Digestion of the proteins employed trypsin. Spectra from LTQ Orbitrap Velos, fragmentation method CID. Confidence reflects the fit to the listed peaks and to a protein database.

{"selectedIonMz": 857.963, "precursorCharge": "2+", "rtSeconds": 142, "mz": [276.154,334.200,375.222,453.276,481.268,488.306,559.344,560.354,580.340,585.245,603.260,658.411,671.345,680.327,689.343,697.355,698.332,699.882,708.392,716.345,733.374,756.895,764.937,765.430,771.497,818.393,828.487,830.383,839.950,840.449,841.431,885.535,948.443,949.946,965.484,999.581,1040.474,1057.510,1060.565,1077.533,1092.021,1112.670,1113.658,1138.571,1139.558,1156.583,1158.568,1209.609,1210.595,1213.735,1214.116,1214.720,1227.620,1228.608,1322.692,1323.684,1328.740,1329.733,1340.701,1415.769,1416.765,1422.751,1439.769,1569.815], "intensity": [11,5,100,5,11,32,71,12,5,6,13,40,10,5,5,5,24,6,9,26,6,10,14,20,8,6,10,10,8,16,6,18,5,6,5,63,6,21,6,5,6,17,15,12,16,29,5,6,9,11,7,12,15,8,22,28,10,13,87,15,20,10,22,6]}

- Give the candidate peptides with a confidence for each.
  N(deam)ALSDTINNIVAIVQ(deam)K
Assignment confidence: 99%

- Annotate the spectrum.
  y3 375.222 | b13 1340.701 | y5 559.344 | y9 999.581 | y6 658.411 | y4 488.306 | b11 1156.583 | b13-NH3 1323.684 | b7 716.345 | b7-H2O 698.332 | b14 1439.769 | b13-H2O 1322.692 | b10 1057.510 | y13 13C 1416.765 | y8 885.535 | y10 1112.670 | b11-NH3 1139.558 | b12 1227.620 | y13 1415.769 | y14++ 764.937 | y12 13C 1329.733 | b6 603.260 | b11-H2O 1138.571 | y2 276.154 | y12 1328.740 | b14-NH3 1422.751 | b8 830.383 | b12-NH3 1210.595 | y13++ 708.392 | y7 771.497 | y13-NH3++ 699.882 | b6-H2O 585.245 | b12-H2O 1209.609